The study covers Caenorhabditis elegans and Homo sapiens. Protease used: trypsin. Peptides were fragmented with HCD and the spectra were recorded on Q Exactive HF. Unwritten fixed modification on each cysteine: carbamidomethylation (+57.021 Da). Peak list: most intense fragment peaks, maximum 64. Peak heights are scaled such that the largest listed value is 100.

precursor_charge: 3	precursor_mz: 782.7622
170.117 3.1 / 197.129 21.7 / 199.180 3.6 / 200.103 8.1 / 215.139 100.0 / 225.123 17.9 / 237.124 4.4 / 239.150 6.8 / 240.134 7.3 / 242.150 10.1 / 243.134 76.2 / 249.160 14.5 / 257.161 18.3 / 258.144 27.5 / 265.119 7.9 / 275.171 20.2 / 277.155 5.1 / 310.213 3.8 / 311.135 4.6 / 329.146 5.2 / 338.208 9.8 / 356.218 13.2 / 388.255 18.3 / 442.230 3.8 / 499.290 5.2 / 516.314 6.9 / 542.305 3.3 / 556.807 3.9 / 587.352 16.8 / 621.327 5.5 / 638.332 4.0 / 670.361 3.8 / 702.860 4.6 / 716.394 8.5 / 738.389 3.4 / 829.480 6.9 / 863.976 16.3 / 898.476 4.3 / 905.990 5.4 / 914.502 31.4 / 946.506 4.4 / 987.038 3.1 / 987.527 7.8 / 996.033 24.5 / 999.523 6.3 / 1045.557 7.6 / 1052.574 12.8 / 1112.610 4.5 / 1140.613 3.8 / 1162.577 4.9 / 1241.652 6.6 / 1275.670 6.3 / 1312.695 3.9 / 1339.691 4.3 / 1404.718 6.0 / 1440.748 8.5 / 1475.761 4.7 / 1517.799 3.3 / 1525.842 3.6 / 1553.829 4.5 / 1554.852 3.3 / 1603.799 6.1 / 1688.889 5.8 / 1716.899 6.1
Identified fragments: 275.171 [y2 +QK] | 388.255 [y3 +I] | 516.314 [y4 +Q] | 587.352 [y5 +A] | 716.394 [y6 +E] | 829.480 [y7 +L] | 1045.557 [y9 +SE] | 863.976 [y15++] | 914.502 [y16++ +T] | 996.033 [y17++ +Y] | 1052.574 [y18++ +L] | 243.134 [b2 +EL] | 356.218 [b3 +L] | 1517.799 [b13] | 257.161 [y2-H2O] | 258.144 [y2-NH3] | 499.290 [y4-NH3] | 905.990 [y16-NH3++] | 987.527 [y17-NH3++] | 225.123 [b2-H2O] | 338.208 [b3-H2O] | 215.139 [a2] | 200.103 [internal AQ] | 237.124 [internal YT-CO] | 242.150 [internal QL] | 249.160 [internal LY-CO] | 265.119 [internal YT] | 277.155 [internal LY] | 311.135 [internal EAQ-H2O] | 329.146 [internal EAQ] | 442.230 [internal LEAQ]
Candidate sequences:
1. ELLYTGNLRQLSELEAQIQK, probability 99%
Modifications: none | Chemical formula: C103H172N28O34 | Theoretical neutral mass: 2345.2591 Da | Precursor mass error: +2.4 ppm | Matched intensity: 75% | Bond coverage: 11 of 19 | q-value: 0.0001 | Protein's organism: Caenorhabditis elegans | Measured neutral mass: 2345.265 Da | Order not fixed by the main ion series: E1-L2, G6-L11, S12-E13, Q19-K20